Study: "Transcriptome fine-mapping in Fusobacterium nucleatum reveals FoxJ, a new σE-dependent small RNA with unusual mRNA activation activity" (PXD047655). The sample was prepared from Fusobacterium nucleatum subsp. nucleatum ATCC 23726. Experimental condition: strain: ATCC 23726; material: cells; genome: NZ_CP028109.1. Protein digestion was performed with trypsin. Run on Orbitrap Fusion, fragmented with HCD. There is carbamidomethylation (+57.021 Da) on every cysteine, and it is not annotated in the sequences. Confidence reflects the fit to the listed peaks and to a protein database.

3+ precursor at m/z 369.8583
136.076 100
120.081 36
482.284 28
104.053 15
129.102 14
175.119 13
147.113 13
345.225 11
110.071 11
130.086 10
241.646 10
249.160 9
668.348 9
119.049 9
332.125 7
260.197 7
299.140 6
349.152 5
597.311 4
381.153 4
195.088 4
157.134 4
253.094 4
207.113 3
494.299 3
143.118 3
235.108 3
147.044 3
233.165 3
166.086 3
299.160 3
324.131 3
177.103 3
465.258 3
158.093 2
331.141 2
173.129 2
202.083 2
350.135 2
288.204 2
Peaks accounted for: 175.119 y1, 288.204 y2, 345.225 y3, 482.284 y4, 241.646 y4²⁺, 597.311 y5, 299.160 y5²⁺, 668.348 y6, 158.093 y1-NH3, 465.258 y4-NH3, 299.140 a2, 195.088 int HG, 253.094 int DH, 324.131 int ADH, 381.153 int ADHG, 110.071 imm. H, 136.076 imm. Y
Putative peptide: YYIADHGIR [99%]
Chemical formula: C51H74N14O14; Theoretical neutral mass: 1106.5509 Da; Precursor error: +2.0 ppm; Cleavages seen: 6 of 8; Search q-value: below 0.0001; Protein: ATPase (HMPREF0397_0340, D5RAV5); Protein positions: 287-295; Taxon: Fusobacterium nucleatum; Residues whose order the peaks leave open: Y1-I3